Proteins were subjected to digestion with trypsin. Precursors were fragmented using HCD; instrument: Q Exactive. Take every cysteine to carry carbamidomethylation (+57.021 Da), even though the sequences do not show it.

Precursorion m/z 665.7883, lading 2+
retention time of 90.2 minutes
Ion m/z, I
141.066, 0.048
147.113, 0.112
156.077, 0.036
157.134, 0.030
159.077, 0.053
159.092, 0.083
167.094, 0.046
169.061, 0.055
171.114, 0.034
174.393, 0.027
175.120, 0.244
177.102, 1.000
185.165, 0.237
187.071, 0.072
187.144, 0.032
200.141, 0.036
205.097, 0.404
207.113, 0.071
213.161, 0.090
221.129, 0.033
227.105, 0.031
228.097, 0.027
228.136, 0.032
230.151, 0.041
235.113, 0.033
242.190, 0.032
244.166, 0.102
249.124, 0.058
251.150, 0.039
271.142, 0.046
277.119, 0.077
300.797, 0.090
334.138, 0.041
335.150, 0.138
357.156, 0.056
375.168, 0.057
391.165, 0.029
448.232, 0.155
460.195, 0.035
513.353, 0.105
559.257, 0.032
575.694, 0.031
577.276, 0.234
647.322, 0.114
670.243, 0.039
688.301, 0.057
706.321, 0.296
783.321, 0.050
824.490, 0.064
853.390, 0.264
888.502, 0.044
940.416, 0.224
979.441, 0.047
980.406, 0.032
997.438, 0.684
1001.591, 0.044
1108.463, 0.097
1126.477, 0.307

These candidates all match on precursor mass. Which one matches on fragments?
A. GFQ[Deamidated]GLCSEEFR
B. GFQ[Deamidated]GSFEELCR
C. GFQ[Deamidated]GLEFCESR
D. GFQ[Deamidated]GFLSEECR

The answer is B. Matched ions (b and y): 7 for A, 12 for B, 7 for C and 8 for D.

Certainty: secure
Peaks accounted for: [(175.120, "y1 +R"), (335.150, "y2 +C"), (448.232, "y3 +L"), (577.276, "y4 +E"), (706.321, "y5 +E"), (853.390, "y6 +F"), (940.416, "y7 +S"), (997.438, "y8 +G"), (1126.477, "y9 +Q[Deamidated]"), (205.097, "b2 +GF"), (334.138, "b3 +Q[Deamidated]"), (391.165, "b4 +G"), (559.257, "y4-H2O"), (688.301, "y5-H2O"), (979.441, "y8-H2O"), (980.406, "y8-NH3"), (1108.463, "y9-H2O"), (177.102, "a2"), (159.077, "int. Q[Deamidated]G-CO"), (187.071, "int. Q[Deamidated]G"), (249.124, "int. FQ[Deamidated]-CO"), (277.119, "int. FQ[Deamidated]")]